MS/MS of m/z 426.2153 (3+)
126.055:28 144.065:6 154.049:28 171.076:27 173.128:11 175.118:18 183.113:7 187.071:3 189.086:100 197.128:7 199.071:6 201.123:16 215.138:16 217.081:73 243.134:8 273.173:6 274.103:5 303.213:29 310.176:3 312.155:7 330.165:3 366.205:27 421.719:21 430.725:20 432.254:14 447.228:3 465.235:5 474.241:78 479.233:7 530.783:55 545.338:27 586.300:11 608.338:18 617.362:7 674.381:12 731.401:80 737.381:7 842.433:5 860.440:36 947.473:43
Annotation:
175.118	y1 +R
303.213	y2 +K
432.254	y3 +E
545.338	y4 +L
273.173	y4 2+
674.381	y5 +E
731.401	y6 +G
366.205	y6 2+
860.440	y7 +E
430.725	y7 2+
947.473	y8 +S
474.241	y8 2+
530.783	y9 2+ +L
217.081	b2 +SE
330.165	b3 +L
842.433	y7-H2O
421.719	y7-H2O 2+
465.235	y8-H2O 2+
586.300	y10-H2O 2+
199.071	b2-H2O
312.155	b3-H2O
189.086	a2
173.128	LS-CO internal
183.113	LS-H2O internal
187.071	EG internal
201.123	LS internal
215.138	EL-CO internal
243.134	EL internal
274.103	SEG internal
Top hit: SELSEGELEKR (0.99)
Theoretical neutral mass: 1275.6307 Da
Error: -5.2 ppm
Share of listed intensity explained: 84%
Protein match: Pre-mRNA-processing factor 40 homolog A (PRPF40A, O75400)
Location: 935-945
Taxon: Homo sapiens
Order not shown by the fragments: S1-E2

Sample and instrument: The specimen is from Homo sapiens. Ion dissociation was performed by HCD.